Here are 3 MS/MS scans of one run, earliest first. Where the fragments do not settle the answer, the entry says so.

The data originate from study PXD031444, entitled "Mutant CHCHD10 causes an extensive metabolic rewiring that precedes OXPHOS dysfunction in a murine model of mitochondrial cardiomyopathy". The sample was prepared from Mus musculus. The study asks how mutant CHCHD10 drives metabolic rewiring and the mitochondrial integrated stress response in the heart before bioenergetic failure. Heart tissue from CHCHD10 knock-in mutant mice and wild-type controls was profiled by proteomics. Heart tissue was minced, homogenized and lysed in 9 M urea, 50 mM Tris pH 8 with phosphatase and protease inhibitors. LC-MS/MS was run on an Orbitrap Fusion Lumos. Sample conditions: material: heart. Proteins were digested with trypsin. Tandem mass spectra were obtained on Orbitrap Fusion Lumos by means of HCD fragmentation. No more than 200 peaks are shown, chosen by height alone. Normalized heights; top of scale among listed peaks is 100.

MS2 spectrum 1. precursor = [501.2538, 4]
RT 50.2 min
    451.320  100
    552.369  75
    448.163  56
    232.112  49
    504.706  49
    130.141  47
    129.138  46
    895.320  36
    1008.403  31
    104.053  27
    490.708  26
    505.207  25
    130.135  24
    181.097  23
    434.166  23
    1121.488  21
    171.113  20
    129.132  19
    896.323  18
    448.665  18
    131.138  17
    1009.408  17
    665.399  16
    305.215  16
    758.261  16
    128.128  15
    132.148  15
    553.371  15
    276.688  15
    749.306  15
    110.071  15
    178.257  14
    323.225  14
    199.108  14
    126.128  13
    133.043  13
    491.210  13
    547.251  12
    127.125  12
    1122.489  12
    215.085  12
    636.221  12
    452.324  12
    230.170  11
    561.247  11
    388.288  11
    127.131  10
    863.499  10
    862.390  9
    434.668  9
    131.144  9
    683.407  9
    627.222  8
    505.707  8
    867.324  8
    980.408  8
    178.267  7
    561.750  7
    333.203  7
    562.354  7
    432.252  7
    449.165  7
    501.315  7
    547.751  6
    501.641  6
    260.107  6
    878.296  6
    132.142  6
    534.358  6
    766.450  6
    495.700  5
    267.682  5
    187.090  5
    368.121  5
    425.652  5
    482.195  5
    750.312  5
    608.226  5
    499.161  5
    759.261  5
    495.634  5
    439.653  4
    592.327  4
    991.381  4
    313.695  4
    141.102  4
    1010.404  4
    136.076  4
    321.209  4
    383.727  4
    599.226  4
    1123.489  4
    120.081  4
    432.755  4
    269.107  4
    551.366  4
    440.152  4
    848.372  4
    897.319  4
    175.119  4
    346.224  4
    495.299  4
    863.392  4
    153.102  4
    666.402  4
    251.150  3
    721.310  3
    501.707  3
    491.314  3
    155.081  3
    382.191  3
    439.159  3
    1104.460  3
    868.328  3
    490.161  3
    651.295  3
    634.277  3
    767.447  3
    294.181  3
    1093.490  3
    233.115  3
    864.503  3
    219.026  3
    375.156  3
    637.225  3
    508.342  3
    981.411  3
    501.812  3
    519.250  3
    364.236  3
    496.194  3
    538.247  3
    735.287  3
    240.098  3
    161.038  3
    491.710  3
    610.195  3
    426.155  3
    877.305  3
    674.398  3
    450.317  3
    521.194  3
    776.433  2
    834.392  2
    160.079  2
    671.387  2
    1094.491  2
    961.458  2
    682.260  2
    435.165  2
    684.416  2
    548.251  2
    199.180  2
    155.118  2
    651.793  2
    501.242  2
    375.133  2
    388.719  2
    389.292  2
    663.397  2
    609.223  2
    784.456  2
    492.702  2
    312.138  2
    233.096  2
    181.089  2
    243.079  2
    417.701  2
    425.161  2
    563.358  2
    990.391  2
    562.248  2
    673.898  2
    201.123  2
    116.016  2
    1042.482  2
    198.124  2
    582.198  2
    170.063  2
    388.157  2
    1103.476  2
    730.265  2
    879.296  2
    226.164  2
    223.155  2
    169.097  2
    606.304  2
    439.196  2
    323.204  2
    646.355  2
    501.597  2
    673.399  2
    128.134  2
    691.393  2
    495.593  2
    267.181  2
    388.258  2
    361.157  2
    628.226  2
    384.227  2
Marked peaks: 451.320 (y1), 226.164 (y1^2), 552.369 (y2), 276.688 (y2^2), 683.407 (y3), 784.456 (y4), 260.107 (b2), 375.133 (b3), 490.161 (b4), 627.222 (b5), 758.261 (b6), 895.320 (b7), 448.163 (b7^2), 1008.403 (b8), 504.706 (b8^2), 1121.488 (b9), 561.247 (b9^2), 534.358 (y2-H2O), 267.682 (y2-H2O^2), 665.399 (y3-H2O), 333.203 (y3-H2O^2), 766.450 (y4-H2O), 383.727 (y4-H2O^2), 863.499 (y5-H2O), 432.252 (y5-H2O^2), 877.305 (b7-H2O), 439.159 (b7-H2O^2), 990.391 (b8-H2O), 495.700 (b8-H2O^2), 1103.476 (b9-H2O), 651.295 (b11-H2O^2), 232.112 (a2), 599.226 (a5), 730.265 (a6), 867.324 (a7), 980.408 (a8), 1093.490 (a9), 171.113 (internal-PT-CO), 181.097 (internal-PT-H2O), 199.108 (internal-PT), 215.085 (internal-TM-H2O), 223.155 (internal-HL-CO), 233.096 (internal-TM), 251.150 (internal-HL), 269.107 (internal-HM), 364.236 (internal-HLI), 368.121 (internal-DDH), 382.191 (internal-MHL), 499.161 (internal-DDHM), 519.250 (internal-HMHL), 521.194 (internal-DHMH), 104.053 (imm. M), 110.071 (imm. H), 133.043 (imm. C(cam)), 305.215 (tag ion), 126.128 (reporter), 127.125 (reporter), 127.131 (reporter), 128.128 (reporter), 128.134 (reporter), 129.132 (reporter), 129.138 (reporter), 130.135 (reporter), 130.141 (reporter), 131.138 (reporter), 131.144 (reporter), 132.142 (reporter), 132.148 (reporter), 233.115 (a2 M+1), 384.227 (y4-H2O^2 M+1), 432.755 (y5-H2O^2 M+1), 448.665 (b7^2 M+1), 449.165 (b7^2 M+2), 452.324 (y1 M+1), 505.207 (b8^2 M+1), 505.707 (b8^2 M+2), 553.371 (y2 M+1), 561.750 (b9^2 M+1), 562.248 (b9^2 M+2), 628.226 (b5 M+1), 651.793 (b11-H2O^2 M+1), 666.402 (y3-H2O M+1), 684.416 (y3 M+1), 759.261 (b6 M+1), 767.447 (y4-H2O M+1), 864.503 (y5-H2O M+1), 868.328 (a7 M+1), 896.323 (b7 M+1), 981.411 (a8 M+1), 1009.408 (b8 M+1), 1010.404 (b8 M+2), 1094.491 (a9 M+1), 1122.489 (b9 M+1), 1123.489 (b9 M+2)
Top candidate: C(+57.02)VDDHMHLIPTMTK(+304.21), probability 0.99
Taxon: Mus musculus; Neutral mass: 2000.986 Da

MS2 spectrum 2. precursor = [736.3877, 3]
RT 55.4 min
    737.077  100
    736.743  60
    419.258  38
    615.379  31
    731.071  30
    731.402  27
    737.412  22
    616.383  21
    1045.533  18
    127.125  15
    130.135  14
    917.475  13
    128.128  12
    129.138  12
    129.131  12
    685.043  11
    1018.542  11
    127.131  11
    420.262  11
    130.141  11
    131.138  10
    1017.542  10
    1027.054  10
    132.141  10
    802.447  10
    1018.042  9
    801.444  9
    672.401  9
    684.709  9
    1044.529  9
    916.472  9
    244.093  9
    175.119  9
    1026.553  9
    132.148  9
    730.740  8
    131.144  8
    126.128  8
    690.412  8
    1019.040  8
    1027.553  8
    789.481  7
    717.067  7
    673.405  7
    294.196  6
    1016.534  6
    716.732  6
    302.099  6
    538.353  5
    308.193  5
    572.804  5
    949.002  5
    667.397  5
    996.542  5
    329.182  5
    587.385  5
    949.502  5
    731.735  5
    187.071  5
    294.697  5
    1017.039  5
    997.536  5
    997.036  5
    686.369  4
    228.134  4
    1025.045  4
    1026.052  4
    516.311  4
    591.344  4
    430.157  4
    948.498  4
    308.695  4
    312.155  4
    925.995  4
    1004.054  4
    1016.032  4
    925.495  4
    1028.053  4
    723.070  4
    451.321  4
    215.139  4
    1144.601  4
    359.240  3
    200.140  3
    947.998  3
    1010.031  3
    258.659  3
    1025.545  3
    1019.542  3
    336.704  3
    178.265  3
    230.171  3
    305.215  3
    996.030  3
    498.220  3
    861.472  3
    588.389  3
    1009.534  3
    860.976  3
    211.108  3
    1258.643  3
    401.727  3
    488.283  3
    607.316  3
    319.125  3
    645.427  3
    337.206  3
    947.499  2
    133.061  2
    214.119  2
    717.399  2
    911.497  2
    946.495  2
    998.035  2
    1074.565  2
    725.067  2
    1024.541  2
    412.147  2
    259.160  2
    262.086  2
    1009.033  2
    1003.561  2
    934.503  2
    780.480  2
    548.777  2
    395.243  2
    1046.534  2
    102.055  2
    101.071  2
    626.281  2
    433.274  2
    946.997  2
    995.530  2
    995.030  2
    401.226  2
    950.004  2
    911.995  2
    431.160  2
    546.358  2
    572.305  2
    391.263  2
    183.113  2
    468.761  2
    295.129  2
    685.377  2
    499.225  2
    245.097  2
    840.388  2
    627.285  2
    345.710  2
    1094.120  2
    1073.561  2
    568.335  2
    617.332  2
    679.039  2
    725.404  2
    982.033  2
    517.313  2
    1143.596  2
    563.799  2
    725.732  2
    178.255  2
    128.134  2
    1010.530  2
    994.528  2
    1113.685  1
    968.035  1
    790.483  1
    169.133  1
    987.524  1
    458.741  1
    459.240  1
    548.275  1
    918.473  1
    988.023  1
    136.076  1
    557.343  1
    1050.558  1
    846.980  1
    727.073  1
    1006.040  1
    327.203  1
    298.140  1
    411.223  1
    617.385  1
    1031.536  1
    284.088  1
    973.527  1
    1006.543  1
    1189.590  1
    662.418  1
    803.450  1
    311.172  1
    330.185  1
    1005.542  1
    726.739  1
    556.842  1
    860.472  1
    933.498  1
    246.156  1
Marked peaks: no assignments
Top candidate: none found
Neutral mass: 2206.141 Da

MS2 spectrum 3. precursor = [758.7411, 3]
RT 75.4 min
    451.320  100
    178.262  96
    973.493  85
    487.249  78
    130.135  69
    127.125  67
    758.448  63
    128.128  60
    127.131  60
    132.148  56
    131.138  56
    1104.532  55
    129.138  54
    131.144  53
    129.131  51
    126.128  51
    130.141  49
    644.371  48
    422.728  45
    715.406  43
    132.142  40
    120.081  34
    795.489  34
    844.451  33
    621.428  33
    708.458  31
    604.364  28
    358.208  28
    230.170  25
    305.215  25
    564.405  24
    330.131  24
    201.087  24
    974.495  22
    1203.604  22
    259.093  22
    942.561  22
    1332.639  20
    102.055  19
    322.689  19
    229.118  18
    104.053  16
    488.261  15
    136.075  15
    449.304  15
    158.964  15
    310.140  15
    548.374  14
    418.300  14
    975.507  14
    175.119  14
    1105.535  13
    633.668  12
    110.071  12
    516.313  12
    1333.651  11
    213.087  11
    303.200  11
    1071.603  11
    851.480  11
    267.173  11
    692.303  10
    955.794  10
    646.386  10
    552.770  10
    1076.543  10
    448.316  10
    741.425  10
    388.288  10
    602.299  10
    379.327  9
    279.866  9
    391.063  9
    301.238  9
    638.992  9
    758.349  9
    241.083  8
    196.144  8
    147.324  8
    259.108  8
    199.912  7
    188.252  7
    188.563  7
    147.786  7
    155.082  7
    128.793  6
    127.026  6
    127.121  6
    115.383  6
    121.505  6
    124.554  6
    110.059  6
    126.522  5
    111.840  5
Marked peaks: 451.320 (y1), 564.405 (y2), 621.428 (y3), 708.458 (y4), 795.489 (y5), 942.561 (y6), 1071.603 (y7), 646.386 (b3), 1104.532 (b7), 1203.604 (b8), 1332.639 (b9), 1076.543 (a7), 102.055 (imm. E), 104.053 (imm. M), 120.081 (imm. F), 305.215 (tag ion), 126.128 (reporter), 127.121 (reporter), 127.125 (reporter), 127.131 (reporter), 128.128 (reporter), 129.131 (reporter), 129.138 (reporter), 130.135 (reporter), 130.141 (reporter), 131.138 (reporter), 131.144 (reporter), 132.142 (reporter), 132.148 (reporter), 1105.535 (b7 M+1), 1333.651 (b9 M+1)
Top candidate: (+304.21)-NVQAE(-18.01)EM(+15.99)VEFSSGLK(+304.21), probability 0.45 / (+304.21)-NVQAEE(-18.01)M(+15.99)VEFSSGLK(+304.21), probability 0.45
These differ only in where the modification sits.
Taxon: Mus musculus; Neutral mass: 2273.201 Da